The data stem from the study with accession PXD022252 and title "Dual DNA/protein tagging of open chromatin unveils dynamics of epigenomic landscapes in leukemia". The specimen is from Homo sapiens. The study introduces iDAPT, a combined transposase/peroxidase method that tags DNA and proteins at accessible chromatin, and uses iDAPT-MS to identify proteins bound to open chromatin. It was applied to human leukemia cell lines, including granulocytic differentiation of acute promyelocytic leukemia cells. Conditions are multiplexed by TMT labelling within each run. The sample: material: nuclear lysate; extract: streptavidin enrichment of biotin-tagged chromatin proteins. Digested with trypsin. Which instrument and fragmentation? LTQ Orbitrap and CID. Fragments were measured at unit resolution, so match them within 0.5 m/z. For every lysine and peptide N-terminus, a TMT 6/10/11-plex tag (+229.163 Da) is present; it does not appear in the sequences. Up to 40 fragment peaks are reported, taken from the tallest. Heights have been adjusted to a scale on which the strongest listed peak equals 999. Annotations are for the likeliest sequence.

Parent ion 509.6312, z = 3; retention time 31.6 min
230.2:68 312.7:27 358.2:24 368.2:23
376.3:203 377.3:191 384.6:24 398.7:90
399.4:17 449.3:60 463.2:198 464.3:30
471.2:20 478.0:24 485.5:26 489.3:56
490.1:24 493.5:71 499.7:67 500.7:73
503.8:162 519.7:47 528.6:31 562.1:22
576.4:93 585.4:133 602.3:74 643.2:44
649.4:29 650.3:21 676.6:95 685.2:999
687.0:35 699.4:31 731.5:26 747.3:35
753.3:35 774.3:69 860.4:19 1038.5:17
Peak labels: 376.3 = y1 +K, 489.3 = y2 +I, 602.3 = y3 +I, 753.3 = y4 +E(na), 471.2 = b3 +GAI, 774.3 = b6 +SSE, 463.2 = b7 2+ +E(na), 1038.5 = b8 +I, 576.4 = b9 2+ or y8-H2O 2+, 585.4 = y8 2+ or y3-NH3, 503.8 = parent-H2O 3+, 490.1 = y2 iso1
First choice: GAISSEEIIK + a sodium ion in place of a proton (+21.982 Da) (site open), fairly confident, 90%
Source protein: Mediator of RNA polymerase II transcription subunit 4 (MED4, Q9NPJ6)
Location: 141-150
Protein's organism: Homo sapiens
Observed mass: 1525.872 Da